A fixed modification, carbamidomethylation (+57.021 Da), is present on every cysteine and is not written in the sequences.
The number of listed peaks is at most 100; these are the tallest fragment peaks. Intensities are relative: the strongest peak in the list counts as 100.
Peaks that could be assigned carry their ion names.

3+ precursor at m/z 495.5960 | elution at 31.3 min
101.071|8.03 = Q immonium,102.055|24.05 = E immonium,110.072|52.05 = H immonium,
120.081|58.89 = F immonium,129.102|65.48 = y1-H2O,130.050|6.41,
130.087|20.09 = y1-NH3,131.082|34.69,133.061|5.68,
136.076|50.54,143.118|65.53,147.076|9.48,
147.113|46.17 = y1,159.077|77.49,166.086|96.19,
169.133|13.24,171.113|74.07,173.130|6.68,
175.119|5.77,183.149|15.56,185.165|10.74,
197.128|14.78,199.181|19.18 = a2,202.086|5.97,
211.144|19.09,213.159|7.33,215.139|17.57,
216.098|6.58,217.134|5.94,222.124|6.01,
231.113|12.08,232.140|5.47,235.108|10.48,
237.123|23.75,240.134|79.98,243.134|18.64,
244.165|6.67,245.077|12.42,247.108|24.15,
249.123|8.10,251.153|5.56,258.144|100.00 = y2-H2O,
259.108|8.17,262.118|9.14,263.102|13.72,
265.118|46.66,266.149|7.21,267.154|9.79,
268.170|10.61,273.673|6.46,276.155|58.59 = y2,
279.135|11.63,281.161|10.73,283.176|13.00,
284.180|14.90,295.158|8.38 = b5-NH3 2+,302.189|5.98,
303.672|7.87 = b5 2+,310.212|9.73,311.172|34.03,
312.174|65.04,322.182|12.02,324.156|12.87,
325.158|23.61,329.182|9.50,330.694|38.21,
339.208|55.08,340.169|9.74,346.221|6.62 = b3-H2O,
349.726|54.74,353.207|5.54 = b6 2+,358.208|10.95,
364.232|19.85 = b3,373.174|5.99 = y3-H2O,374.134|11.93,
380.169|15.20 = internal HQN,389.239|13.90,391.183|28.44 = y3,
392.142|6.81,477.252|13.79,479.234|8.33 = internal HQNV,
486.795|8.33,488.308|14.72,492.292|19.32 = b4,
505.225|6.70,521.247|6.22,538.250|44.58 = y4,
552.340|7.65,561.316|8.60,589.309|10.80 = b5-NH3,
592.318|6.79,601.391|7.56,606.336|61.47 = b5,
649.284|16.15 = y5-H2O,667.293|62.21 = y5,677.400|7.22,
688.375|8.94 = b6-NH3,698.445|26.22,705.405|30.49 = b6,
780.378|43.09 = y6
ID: LIHQNVLEFDEK
Certainty: near certain
Modified residues: none | Molecular formula: C67H105N17O21 | Calculated mass: 1483.7671 Da | Precursor error: -0.6 ppm | Share of listed intensity explained: 38% | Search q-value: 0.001 | Precursor neutral mass: 1483.766 Da

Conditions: Peptides were produced with trypsin as the protease. Mass spectrometer: Q Exactive HF. Fragmentation method: HCD.